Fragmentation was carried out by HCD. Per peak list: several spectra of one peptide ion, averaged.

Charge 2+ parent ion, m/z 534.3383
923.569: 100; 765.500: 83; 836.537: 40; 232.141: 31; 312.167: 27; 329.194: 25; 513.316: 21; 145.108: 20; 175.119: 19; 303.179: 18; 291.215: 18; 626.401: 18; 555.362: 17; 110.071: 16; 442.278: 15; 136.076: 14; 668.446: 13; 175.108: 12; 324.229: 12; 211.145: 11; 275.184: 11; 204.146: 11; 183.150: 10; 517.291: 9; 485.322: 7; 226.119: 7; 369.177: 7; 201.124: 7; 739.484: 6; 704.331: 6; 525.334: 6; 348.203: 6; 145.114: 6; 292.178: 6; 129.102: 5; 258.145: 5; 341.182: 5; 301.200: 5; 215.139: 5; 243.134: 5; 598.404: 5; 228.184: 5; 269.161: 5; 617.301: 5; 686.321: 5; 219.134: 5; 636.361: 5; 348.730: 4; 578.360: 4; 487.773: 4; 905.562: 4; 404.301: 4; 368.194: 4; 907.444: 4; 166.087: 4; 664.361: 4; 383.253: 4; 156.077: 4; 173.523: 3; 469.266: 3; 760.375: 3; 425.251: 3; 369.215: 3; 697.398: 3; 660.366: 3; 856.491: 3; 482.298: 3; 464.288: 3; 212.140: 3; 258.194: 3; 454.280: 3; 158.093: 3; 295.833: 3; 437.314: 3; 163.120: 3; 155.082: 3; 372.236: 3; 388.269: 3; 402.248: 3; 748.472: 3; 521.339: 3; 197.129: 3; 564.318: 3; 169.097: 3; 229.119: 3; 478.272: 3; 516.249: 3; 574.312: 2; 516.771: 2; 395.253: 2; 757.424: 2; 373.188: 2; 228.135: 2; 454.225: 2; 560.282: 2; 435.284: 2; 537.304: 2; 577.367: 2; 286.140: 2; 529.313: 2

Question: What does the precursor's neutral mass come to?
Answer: The calculation (m/z − 1.00728) × 2 returns 1066.662 Da.

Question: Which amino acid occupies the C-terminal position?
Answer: That is arginine (R).

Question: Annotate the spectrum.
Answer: {"145.108": "cleaved tag", "155.082": "int. PG", "158.093": "y1-17", "169.097": "int. AP", "175.119": "y1", "183.150": "int. PL-28", "204.146": "a1", "211.145": "int. PL", "232.141": "b1", "275.184": "a2", "303.179": "b2", "312.167": "y3-17", "324.229": "int. PLL", "329.194": "y3", "372.236": "a3", "383.253": "y7^2+", "425.251": "y4-17", "437.314": "int. PLLL", "442.278": "y4", "485.322": "a4", "513.316": "b4", "525.334": "precursor-18^2+", "555.362": "y5", "598.404": "a5", "626.401": "b5", "668.446": "y6", "739.484": "b6", "748.472": "y7-17", "765.500": "y7", "836.537": "b7"}

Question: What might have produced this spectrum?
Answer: (itraq4)-SAPLLLPGR (high, 99%)

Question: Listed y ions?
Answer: y1, y3, y4, y5, y6 and y7.

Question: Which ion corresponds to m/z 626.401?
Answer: The ion observed at m/z 626.401 is b5. It represents the first 5 residues (SAPLL), charge 1+.

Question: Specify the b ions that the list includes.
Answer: b1, b2, b4, b5, b6 and b7.